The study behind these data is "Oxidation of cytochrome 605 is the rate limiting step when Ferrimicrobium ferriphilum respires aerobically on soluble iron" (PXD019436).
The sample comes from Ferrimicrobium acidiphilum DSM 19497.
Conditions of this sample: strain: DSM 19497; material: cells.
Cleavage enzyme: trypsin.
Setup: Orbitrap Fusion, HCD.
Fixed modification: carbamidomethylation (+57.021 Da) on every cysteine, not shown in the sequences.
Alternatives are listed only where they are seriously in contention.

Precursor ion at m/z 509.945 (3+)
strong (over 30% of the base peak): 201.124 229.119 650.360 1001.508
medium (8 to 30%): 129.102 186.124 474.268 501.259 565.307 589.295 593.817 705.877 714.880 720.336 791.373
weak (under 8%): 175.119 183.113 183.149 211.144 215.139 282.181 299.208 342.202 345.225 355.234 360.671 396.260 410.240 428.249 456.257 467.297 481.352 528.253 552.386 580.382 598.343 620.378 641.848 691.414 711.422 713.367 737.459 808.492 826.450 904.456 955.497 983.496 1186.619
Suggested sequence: VELGKPIAMDEGLR (0.99)
PTMs: none
Chemical formula: C66H114N18O21S
Matched intensity: 89%
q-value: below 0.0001
Protein match: Elongation factor Tu (tuf, A0A0D8FWX0)
Position in protein: 362-375
Organism: Ferrimicrobium acidiphilum
Precursor neutral mass: 1526.813 Da
Residues the ladder does not order: G12-L13
Peaks accounted for:
  175.119 y1
  345.225 y3
  474.268 y4
  589.295 y5
  720.336 y6
  360.671 y6(2+)
  791.373 y7
  904.456 y8
  1001.508 y9
  501.259 y9(2+)
  565.307 y10(2+)
  1186.619 y11
  593.817 y11(2+)
  650.360 y12(2+)
  714.880 y13(2+)
  229.119 b2
  342.202 b3
  737.459 b7
  808.492 b8
  456.257 y4-H2O
  983.496 y9-H2O
  641.848 y12-NH3(2+)
  705.877 y13-H2O(2+)
  201.124 a2
  183.149 int PI-CO
  186.124 int GK
  211.144 int PI
  282.181 int PIA
  299.208 int LGK
  396.260 int LGKP
  428.249 int ELGK
  528.253 int PIAMD